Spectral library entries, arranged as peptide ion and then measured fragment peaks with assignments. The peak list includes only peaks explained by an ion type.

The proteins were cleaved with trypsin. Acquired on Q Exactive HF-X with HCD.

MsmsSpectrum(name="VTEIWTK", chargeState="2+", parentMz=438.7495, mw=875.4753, m_z=[102.0562,129.1034,130.0876,147.1143,159.0932,173.1302,183.1147,201.1253,203.1048,213.0894,215.1417,230.1523,231.0995,243.1359,248.1631,260.1411,288.1372,300.1729,312.1577,330.1689,344.1851,380.2090,389.2152,401.2198,411.2081,416.2358,429.2184,429.7443,434.2441,529.3167,530.2650,547.3293,658.3634,676.3735,759.4135,777.4212], h=[3,15,8,18,20,100,14,45,5,3,4,5,15,5,32,3,6,3,7,3,14,2,5,3,3,3,4,2,45,3,9,31,14,70,8,88], label=["imm. E","y1-H2O","y1-NH3","y1","imm. W","a2","b2-H2O","b2","internal TE-CO","internal TE-H2O","internal EI-CO","y2-H2O","internal TE","internal EI","y2","internal WT-CO","internal WT","internal IW","b3-H2O","b3","internal TEI","y6-H2O^2","y6^2","internal IWT","internal EIW-H2O","y3-H2O","internal EIW","parent-H2O^2","y3","y4-H2O","internal TEIW","y4","y5-H2O","y5","y6-H2O","y6"])
P(correct): 99%